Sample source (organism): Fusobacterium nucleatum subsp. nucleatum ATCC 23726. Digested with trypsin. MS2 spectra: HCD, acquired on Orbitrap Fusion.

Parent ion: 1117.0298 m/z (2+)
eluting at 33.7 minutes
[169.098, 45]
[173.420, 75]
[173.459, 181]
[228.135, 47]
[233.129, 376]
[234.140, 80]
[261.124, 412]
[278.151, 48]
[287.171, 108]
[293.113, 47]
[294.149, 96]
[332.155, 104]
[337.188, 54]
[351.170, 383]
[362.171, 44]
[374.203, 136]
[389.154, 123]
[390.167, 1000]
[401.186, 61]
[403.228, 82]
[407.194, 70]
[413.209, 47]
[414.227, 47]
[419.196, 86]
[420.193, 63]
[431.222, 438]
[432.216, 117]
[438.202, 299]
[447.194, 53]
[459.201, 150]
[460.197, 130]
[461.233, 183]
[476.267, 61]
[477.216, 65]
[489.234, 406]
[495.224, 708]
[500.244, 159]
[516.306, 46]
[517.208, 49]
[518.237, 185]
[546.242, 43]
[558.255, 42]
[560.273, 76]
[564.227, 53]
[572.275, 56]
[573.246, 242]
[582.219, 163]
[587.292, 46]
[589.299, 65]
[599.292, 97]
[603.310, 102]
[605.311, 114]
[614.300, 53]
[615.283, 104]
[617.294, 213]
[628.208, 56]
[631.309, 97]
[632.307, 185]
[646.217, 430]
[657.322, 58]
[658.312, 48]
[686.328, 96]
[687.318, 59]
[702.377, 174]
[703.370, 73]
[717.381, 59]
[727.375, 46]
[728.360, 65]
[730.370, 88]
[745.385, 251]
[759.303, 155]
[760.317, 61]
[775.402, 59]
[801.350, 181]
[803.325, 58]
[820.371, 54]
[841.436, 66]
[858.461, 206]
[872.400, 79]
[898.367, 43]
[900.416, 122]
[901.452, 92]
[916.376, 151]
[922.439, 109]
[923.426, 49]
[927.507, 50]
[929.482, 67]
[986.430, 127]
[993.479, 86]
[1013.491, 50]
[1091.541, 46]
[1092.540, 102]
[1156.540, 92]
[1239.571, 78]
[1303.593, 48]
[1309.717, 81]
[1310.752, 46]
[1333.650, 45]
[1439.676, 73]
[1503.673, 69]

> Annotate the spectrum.
294.149 (y2 +M[+15.9949]K), 351.170 (y3 +G), 438.202 (y4 +S), 495.224 (y5 +G), 646.217 (y6 +C[+47.9847]), 759.303 (y7 +I), 986.430 (y9 +NI), 1503.673 (y14), 631.309 (b6), 287.171 (y3-CH4SO), 374.203 (y4-CH4SO), 420.193 (y4-H2O), 431.222 (y5-CH4SO), 477.216 (y5-H2O), 582.219 (y6-CH4SO), 628.208 (y6-H2O), 1439.676 (y14-CH4SO), 390.167 (internal PYE), 419.196 (internal PAYS), 489.234 (internal PYEV), 632.307 (internal PAYSVN), 657.322 (internal PYEVPA)

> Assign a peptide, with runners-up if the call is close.
1. AGIPYEVPAYSVNIIC[+47.9847]GSGM[+15.9949]K (confidence 90%)